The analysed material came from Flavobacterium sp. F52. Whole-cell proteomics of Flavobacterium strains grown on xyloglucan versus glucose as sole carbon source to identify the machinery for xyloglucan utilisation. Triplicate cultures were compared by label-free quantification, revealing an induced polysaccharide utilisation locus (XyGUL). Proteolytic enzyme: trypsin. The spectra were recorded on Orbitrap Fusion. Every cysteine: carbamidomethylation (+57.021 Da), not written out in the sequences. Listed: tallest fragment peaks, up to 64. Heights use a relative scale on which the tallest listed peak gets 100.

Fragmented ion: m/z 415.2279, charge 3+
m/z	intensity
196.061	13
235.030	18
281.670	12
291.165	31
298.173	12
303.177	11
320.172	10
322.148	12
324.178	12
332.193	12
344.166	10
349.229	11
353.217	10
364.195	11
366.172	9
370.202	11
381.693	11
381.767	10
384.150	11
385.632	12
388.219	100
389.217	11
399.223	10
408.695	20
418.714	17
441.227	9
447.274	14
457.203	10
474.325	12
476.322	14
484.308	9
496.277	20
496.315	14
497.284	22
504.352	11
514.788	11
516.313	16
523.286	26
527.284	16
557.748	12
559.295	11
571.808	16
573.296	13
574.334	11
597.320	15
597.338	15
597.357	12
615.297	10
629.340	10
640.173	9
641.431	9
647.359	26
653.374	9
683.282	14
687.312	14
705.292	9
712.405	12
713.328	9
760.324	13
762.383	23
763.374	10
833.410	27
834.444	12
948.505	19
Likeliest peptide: TPVLADMKPSGK
How sure: 99%
Other contenders: none
Elemental formula: C54H94N14O17S | Monoisotopic mass: 1242.6642 Da | Bonds covered: 9 of 11 | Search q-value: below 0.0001 | From protein: Dihydroxy-acid dehydratase (ilvD, A0AAC9D341) | Residues the ladder does not order: S10-K12
Labelled peaks:
196.061	13	?
235.030	18	?
281.670	12	?
291.165	31	y(3)
298.173	12	b(3)
303.177	11	?
320.172	10	?
322.148	12	?
324.178	12	y(6)^2+
332.193	12	?
344.166	10	?
349.229	11	?
353.217	10	?
364.195	11	?
366.172	9	?
370.202	11	y(4)-H2O
381.693	11	y(7)^2+
381.767	10	?
384.150	11	?
385.632	12	?
388.219	100	y(4)
389.217	11	?
399.223	10	VLAD internal
408.695	20	y(8)-NH3^2+
418.714	17	?
441.227	9	?
447.274	14	?
457.203	10	?
474.325	12	?
476.322	14	?
484.308	9	?
496.277	20	PVLAD internal
496.315	14	?
497.284	22	?
504.352	11	?
514.788	11	?
516.313	16	y(5)
523.286	26	y(10)^2+
527.284	16	?
557.748	12	?
559.295	11	?
571.808	16	y(11)^2+
573.296	13	?
574.334	11	?
597.320	15	b(6)
597.338	15	?
597.357	12	?
615.297	10	?
629.340	10	y(6)-H2O
640.173	9	?
641.431	9	?
647.359	26	y(6)
653.374	9	?
683.282	14	?
687.312	14	?
705.292	9	?
712.405	12	?
713.328	9	?
760.324	13	?
762.383	23	y(7)
763.374	10	?
833.410	27	y(8)
834.444	12	?
948.505	19	?